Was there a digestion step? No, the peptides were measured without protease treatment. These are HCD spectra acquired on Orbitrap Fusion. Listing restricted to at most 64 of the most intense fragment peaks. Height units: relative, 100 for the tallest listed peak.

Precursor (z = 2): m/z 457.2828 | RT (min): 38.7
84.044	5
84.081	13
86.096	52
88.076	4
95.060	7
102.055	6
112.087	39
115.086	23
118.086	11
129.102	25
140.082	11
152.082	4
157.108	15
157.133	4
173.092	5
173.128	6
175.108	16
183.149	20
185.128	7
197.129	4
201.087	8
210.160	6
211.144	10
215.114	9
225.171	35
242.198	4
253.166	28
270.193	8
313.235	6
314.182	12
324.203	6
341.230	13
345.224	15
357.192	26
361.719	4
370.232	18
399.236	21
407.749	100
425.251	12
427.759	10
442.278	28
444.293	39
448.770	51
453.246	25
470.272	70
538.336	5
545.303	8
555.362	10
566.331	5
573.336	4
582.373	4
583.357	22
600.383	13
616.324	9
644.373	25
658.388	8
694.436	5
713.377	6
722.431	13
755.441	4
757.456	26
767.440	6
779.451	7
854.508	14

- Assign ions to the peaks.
  84.044 E-H2O immonium | 86.096 L/I immonium | 102.055 E immonium | 112.087 R-NH3 immonium | 118.086 y1 | 157.133 internal LA-CO | 173.092 internal AE-CO | 175.108 y2 | 185.128 internal LA | 201.087 internal AE | 242.198 a2 | 253.166 b2-NH3 | 270.193 b2 | 313.235 a3 | 314.182 y3-NH3 | 324.203 b3-NH3 | 341.230 b3 | 361.719 b6-NH3++ | 370.232 b6++ | 399.236 internal ELR | 442.278 a4 | 444.293 y4 | 448.770 p-NH3++ | 453.246 b4-NH3 | 470.272 b4 | 555.362 a5 | 566.331 b5-NH3 | 573.336 y5 | 583.357 b5 | 644.373 y6 | 722.431 b6-NH3 | 757.456 y7 | 779.451 b7-NH3

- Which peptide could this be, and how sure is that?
  RLAELRGV
Match confidence: 0.99
Alternatives: -

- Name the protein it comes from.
  Dihydropyrimidinase-related protein 2 (DPYSL2, Q16555), residues 487 to 494.